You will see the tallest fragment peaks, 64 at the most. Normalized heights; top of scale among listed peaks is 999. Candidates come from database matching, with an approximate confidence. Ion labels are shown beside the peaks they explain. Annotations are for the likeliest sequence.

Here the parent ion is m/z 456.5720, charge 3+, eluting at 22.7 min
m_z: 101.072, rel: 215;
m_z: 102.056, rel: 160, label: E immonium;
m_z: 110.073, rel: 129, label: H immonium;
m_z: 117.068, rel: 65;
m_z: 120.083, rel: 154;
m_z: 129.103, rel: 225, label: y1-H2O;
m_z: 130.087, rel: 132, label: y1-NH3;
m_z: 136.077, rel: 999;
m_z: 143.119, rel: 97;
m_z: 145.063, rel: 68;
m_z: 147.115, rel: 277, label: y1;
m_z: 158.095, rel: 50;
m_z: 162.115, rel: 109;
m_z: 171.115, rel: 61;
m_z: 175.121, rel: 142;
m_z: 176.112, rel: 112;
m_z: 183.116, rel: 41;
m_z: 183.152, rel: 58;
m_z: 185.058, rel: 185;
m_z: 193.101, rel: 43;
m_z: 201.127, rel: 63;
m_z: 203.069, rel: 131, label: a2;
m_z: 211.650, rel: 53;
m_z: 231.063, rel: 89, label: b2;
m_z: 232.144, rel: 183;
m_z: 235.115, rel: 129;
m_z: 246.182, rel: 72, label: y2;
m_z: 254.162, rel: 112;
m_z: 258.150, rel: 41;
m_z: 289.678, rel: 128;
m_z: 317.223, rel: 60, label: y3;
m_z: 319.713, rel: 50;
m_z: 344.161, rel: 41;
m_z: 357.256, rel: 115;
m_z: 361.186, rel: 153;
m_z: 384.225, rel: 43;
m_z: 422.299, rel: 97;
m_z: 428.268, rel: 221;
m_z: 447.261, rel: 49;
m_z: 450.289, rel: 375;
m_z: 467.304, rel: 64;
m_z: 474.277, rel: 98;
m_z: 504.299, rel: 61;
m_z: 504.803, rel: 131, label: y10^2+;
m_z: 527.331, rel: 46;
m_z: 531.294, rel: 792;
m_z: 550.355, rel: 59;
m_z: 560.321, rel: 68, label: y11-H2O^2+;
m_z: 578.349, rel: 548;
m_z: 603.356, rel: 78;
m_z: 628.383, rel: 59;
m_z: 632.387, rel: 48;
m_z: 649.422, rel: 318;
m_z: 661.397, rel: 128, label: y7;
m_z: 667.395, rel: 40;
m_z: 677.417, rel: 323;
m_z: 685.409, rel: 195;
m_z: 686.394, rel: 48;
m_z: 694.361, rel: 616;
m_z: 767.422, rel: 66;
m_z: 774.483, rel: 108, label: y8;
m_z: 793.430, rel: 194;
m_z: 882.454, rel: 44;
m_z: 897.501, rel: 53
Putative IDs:
1. DDEPHISASVAVK: 90%
Molecular formula: C58H94N16O22 | Precursor error: +15.6 ppm | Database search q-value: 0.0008 | Protein match: Zinc finger protein 638 (ZNF638, Q14966) | Residues: 105-117 | Measured neutral mass: 1366.694 Da

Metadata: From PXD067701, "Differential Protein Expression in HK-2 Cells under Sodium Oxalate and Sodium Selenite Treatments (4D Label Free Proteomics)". Sample: Homo sapiens. Experimental condition: strain: HK-2; material: cells; treatment: sodium oxalate. Enzymatic digestion was performed using trypsin. Acquisition: HCD on Q Exactive.